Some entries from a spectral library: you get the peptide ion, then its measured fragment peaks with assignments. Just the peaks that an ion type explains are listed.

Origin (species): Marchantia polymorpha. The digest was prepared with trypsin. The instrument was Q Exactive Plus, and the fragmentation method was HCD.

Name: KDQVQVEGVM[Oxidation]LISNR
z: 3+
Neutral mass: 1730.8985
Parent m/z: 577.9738
Ion m/z	Intensity	annotation
102.06	818	immonium E
175.12	550	y_1
376.19	937	y_3
489.28	1000	y_4
556.64	280	precursor-CH4SO+++
585.34	630	y_5-NH3
599.32	289	b_5
602.36	903	y_5
685.40	551	y_6-CH4SO
749.40	712	y_6
884.45	638	b_8
983.52	387	b_9
P(correct): 99%

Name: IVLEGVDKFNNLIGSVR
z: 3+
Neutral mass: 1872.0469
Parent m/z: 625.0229
Ion m/z	Intensity	annotation
102.05	157	immonium E
120.08	396	immonium F
175.12	244	y_1
185.16	1000	a_2
213.16	805	b_2
215.14	187	int LE-CO
243.13	276	int LE
300.15	167	int LEG
418.24	400	y_4
531.33	302	y_5
574.33	137	y_10++
709.89	531	y_13++
774.41	304	y_14++
830.95	848	y_15++
872.49	213	y_8
1019.57	242	y_9
P(correct): 99%

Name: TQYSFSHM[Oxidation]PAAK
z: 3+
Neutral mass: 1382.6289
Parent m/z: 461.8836
Ion m/z	Intensity	annotation
101.07	199	immonium Q
110.07	218	immonium H
120.08	595	immonium F
129.10	1000	y_1-H2O
130.09	440	y_1-NH3
136.08	785	immonium Y
147.11	977	y_1
212.10	210	b_2-H2O
218.15	336	y_2
223.11	238	int YS-CO
230.11	968	b_2
251.10	211	int YS
347.19	185	y_7-CH4SO++
379.19	266	y_7++
386.24	586	y_4
452.72	312	y_8++
464.24	365	y_9-CH4SO++
496.24	498	y_9++
533.28	185	y_5
545.77	421	y_10-CH4SO++
577.77	515	y_10++
633.28	261	y_11-NH3++
670.34	171	y_6
693.36	256	y_7-CH4SO
757.36	335	y_7
P(correct): 99%